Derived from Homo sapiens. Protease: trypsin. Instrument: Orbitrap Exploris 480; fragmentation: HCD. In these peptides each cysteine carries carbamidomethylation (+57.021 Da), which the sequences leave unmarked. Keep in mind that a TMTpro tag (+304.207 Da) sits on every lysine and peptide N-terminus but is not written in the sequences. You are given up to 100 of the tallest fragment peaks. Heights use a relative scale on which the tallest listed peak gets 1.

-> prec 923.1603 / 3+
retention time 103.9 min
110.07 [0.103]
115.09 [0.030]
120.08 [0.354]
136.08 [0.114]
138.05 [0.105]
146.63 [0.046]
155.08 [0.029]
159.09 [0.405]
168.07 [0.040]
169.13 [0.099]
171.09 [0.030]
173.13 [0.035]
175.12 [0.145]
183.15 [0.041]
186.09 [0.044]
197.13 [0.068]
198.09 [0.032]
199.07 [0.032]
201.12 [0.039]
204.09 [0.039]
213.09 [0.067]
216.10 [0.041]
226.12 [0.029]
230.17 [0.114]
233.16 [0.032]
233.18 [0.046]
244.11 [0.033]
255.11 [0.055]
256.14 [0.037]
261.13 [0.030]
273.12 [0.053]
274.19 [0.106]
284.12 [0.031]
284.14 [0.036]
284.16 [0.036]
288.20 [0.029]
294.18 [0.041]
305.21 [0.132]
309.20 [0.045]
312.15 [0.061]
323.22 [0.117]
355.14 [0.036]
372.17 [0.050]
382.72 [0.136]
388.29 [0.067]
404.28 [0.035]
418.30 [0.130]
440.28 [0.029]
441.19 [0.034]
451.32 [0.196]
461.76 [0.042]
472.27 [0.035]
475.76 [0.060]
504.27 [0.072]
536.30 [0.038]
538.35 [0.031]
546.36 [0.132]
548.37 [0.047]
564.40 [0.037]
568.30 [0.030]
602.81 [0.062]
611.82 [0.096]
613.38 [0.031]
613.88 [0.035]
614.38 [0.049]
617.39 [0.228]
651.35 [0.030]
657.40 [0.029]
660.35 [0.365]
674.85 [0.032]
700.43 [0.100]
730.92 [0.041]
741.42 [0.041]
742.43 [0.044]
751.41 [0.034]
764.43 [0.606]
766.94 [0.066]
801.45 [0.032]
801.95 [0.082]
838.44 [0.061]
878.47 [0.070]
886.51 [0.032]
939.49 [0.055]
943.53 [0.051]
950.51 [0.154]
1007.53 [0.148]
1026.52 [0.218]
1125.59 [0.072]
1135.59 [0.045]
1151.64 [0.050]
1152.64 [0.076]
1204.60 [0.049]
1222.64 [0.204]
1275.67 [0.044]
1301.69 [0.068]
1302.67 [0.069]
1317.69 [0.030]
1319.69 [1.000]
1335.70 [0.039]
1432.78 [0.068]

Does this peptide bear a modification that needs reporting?
Yes, the peptide has oxidation on M4.

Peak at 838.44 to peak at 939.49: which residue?
Delta = 101.05; match: threonine (T) (residue mass 101.05).

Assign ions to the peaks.
120.08 is imm. F | 159.09 is imm. W | 169.13 is int(PV-CO) | 173.13 is int(SL-CO) | 175.12 is y1 | 186.09 is int(GQ) | 197.13 is int(PV) | 198.09 is int(QS-H2O) | 201.12 is int(SL) | 216.10 is int(QS) | 244.11 is int(WG) | 255.11 is int(GQS-H2O) | 273.12 is int(GQS) | 284.16 is int(PVS) | 288.20 is y2 | 294.18 is int(PPV) | 305.21 is intact tag | 372.17 is int(WGQ) | 418.30 is b1 | 546.36 is b2 | 617.39 is b3 | 651.35 is y13-H2O++ | 660.35 is y13++ | 700.43 is b4-CH4SO | 751.41 is y7 | 764.43 is b4 | 838.44 is y8 | 886.51 is b5-CH4SO | 939.49 is y9 | 943.53 is b6-CH4SO | 950.51 is b5 | 1007.53 is b6 | 1026.52 is y10 | 1125.59 is y11 | 1135.59 is b7 | 1204.60 is b8-H2O | 1301.69 is y13-H2O | 1302.67 is y13-NH3 | 1317.69 is b9-H2O | 1319.69 is y13 | 1335.70 is b9 | 1432.78 is y14

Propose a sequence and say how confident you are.
LQAM[Oxidation]WGQSLLPPVSTSFTTGGLR
Conf.: 0.99

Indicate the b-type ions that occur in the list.
b1, b2, b3, b4, b5, b6, b7 and b9.

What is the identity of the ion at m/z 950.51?
Ion b5 is the peak at m/z 950.51: the first 5 residues (LQAMW), charge 1+.

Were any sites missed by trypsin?
The peptide contains none.